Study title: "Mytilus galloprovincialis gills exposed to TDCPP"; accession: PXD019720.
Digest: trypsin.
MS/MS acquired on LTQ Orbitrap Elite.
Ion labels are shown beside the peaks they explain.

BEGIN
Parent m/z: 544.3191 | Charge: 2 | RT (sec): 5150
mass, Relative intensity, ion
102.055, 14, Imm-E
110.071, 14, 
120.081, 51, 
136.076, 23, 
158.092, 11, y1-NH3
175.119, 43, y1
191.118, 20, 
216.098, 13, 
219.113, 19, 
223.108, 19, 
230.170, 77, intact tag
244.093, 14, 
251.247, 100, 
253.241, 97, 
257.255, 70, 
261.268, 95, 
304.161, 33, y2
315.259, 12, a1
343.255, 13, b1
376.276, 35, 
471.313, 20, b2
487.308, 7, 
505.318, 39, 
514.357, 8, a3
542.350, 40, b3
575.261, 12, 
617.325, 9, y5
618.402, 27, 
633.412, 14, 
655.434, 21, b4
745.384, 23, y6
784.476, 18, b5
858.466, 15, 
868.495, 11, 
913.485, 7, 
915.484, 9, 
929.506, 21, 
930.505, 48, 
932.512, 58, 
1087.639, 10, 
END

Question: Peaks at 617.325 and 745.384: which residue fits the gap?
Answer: The gap comes to 128.059. The residue that fits is glutamine (Q), residue mass 128.059.

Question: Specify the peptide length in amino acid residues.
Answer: The peptide has 7 residues.

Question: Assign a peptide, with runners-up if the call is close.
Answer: [TMT6plex]-IQALEER (confident)

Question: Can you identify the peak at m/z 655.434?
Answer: Peak m/z 655.434 -> b4: the first 4 residues (IQAL), charge 1+.

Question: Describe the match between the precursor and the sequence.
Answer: m/z calculated: 544.3191. Resulting error: 0.0 ppm.

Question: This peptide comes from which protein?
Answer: Dynein regulatry complex protein 1 (MGAL_10B004609, A0A8B6DGU4), residues 639 to 645.